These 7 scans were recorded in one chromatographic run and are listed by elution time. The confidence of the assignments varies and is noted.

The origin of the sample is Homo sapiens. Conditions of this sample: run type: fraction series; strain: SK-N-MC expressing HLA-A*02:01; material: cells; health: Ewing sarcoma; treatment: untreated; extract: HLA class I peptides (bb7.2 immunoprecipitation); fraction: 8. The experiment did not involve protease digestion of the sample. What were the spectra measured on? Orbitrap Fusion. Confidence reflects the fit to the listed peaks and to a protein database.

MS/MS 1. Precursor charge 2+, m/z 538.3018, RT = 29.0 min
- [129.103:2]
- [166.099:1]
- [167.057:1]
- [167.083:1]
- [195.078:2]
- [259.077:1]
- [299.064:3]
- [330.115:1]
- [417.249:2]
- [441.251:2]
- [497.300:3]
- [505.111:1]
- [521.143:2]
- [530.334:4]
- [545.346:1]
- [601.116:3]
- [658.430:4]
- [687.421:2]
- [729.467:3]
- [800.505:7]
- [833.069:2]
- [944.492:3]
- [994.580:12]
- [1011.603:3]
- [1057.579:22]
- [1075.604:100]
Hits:
* QM(ox)AAKLERL: 90%
Calculated mass: 1074.5856 Da; Matched intensity: 65%; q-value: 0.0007; Protein's organism: Homo sapiens
Peak identities:
417.25,y3+
530.33,y4+
658.43,y5+
729.47,y6+
800.51,y7+
259.08,b2-NH3+
330.12,b3-NH3+
1075.60,precursor+

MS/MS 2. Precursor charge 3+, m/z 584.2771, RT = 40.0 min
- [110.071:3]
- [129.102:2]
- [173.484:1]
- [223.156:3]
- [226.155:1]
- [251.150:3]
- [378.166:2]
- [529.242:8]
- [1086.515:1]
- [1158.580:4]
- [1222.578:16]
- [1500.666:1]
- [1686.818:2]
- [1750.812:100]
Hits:
* HLYDPKM(ox)QTDKPFD: 60%
* anything else: 40%
Peak identities:
378.17,y3+
1222.58,y10+
1500.67,y12+
251.15,b2+
529.24,b4+
1158.58,y10-CH4SO+
223.16,a2+
1750.81,precursor+
110.07,imm H

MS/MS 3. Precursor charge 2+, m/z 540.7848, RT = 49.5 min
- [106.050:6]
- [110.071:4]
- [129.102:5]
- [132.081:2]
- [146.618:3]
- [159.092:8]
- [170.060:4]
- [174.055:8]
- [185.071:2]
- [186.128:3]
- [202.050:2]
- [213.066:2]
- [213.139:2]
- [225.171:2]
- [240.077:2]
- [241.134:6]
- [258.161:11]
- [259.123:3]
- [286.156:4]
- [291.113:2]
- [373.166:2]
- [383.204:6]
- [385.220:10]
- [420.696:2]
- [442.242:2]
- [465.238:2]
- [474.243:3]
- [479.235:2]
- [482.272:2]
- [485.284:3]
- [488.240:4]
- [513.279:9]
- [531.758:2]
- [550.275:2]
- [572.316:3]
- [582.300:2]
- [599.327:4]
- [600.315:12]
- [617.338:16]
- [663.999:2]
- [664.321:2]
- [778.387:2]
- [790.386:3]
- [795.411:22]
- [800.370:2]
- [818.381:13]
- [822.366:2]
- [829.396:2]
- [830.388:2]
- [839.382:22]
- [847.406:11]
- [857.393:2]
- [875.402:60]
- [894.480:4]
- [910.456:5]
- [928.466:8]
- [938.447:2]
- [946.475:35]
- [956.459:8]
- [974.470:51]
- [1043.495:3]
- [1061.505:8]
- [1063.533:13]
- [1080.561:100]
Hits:
* WVGQQVHNL: 90%
Calculated mass: 1079.5512 Da; Matched intensity: 30%; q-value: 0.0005; Protein's organism: Homo sapiens
Peak identities:
383.20,y3+
482.27,y4+
795.41,y7+
894.48,y8+
286.16,b2+
778.39,y7-NH3+
258.16,a2+
1080.56,precursor+
110.07,imm H
159.09,imm W

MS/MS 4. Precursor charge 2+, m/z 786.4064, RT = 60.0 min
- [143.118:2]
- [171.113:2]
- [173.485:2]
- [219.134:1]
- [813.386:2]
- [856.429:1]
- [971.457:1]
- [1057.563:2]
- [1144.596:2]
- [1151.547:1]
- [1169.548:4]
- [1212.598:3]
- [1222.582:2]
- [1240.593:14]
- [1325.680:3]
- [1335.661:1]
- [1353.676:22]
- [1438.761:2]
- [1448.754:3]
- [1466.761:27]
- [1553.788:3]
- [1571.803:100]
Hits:
* GLADASGPRDTQALLS: 90%
Calculated mass: 1570.7951 Da; Matched intensity: 96%; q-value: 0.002; Protein's organism: Homo sapiens
Peak identities:
219.13,y2+
1057.56,y10+
1144.60,y11+
171.11,b2+
1169.55,b12+
1240.59,b13+
1353.68,b14+
1466.76,b15+
1151.55,b12-H2O+
1222.58,b13-H2O+
1335.66,b14-H2O+
1448.75,b15-H2O+
143.12,a2+
1212.60,a13+
1325.68,a14+
1438.76,a15+
1571.80,precursor+

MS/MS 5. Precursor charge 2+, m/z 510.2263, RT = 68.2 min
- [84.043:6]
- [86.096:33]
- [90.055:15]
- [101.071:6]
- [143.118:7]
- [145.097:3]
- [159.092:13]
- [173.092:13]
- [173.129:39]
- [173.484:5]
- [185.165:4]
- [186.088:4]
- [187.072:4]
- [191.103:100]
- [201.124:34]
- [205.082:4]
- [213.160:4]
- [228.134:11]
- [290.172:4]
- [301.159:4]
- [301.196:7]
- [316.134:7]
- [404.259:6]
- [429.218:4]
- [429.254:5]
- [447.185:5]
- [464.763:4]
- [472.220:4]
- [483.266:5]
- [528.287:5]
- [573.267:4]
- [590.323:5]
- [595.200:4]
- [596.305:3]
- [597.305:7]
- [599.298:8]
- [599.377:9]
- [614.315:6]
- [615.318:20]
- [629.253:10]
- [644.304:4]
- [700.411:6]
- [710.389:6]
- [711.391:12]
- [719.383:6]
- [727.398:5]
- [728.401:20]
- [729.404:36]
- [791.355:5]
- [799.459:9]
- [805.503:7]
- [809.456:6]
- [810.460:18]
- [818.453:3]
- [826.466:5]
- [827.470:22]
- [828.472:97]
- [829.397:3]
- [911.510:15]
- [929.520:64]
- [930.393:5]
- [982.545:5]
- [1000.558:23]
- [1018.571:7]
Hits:
* GLWDTAGNDA: 90%
Calculated mass: 1018.4356 Da; Matched intensity: 12%; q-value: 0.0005; Protein's organism: Homo sapiens
Peak identities:
90.06,y1+
205.08,y2+
447.19,y5+
472.22,b4+
573.27,b5+
644.30,b6+
930.39,b9+
187.07,y2-H2O+
143.12,a2+
86.10,imm L/I
159.09,imm W
Another precursor seems to contribute: SLVQGELVTA, 2+, precursor 508.79. Ions: y2+ 191.10, b2+ 201.12, y3+ 290.17, b6+ 614.32, b7+ 727.40, b8+ 826.47

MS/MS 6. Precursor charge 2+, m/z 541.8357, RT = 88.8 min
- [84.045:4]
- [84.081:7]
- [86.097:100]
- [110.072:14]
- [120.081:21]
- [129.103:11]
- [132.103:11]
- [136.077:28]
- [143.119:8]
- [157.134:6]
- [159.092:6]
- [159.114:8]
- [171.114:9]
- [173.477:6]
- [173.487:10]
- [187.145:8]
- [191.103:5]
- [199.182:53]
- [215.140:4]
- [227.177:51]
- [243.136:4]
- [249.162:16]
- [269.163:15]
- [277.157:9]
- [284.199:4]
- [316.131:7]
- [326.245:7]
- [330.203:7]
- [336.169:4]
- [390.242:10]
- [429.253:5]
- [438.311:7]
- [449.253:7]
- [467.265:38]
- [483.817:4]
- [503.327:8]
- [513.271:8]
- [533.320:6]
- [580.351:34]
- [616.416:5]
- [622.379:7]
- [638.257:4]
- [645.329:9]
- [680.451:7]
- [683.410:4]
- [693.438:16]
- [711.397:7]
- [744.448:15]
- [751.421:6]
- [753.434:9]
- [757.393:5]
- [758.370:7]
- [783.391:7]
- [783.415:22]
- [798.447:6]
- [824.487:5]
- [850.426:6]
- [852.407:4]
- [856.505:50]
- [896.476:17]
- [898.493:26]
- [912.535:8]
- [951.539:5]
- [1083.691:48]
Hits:
* LLYILPTHI: 99%
Calculated mass: 1081.6536 Da; Matched intensity: 54%; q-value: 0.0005; Protein's organism: Homo sapiens
Peak identities:
132.10,y1+
269.16,y2+
467.27,y4+
580.35,y5+
693.44,y6+
856.51,y7+
227.18,b2+
390.24,b3+
503.33,b4+
616.42,b5+
449.25,y4-H2O+
199.18,a2+
533.32,precursor-NH3++
249.16,int(LY-CO)
277.16,int(LY)
336.17,int(PTH)
86.10,imm L/I
110.07,imm H
136.08,imm Y

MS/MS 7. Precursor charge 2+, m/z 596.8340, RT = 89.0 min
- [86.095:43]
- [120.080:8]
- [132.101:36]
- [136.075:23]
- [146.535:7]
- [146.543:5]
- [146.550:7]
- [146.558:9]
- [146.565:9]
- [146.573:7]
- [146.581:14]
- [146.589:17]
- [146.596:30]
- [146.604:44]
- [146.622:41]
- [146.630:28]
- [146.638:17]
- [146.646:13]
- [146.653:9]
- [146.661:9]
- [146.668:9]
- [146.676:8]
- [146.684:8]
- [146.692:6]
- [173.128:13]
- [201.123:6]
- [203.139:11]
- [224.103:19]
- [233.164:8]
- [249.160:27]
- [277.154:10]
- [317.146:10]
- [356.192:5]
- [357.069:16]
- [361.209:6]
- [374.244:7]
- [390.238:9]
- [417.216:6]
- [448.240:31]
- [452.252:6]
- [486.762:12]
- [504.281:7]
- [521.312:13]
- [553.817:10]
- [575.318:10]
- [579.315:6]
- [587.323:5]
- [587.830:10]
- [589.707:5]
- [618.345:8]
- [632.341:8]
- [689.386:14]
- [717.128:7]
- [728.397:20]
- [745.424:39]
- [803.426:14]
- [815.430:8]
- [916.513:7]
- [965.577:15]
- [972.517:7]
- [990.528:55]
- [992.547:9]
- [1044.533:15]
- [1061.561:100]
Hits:
* YILNAGLSTGAL: 99%
Calculated mass: 1191.6499 Da; Matched intensity: 55%; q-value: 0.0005; Protein's organism: Homo sapiens
Peak identities:
132.10,y1+
203.14,y2+
361.21,y4+
448.24,y5+
618.35,y7+
689.39,y8+
803.43,y9+
916.51,y10+
277.15,b2+
390.24,b3+
504.28,b4+
575.32,b5+
632.34,b6+
745.42,b7+
990.53,b10+
1061.56,b11+
728.40,b7-NH3+
815.43,b8-NH3+
972.52,b10-H2O+
1044.53,b11-NH3+
249.16,a2+
587.83,precursor-H2O++
173.13,int(LS-CO)
201.12,int(LS)
317.15,int(STGA)
356.19,int(LNAG)
86.10,imm L/I
136.08,imm Y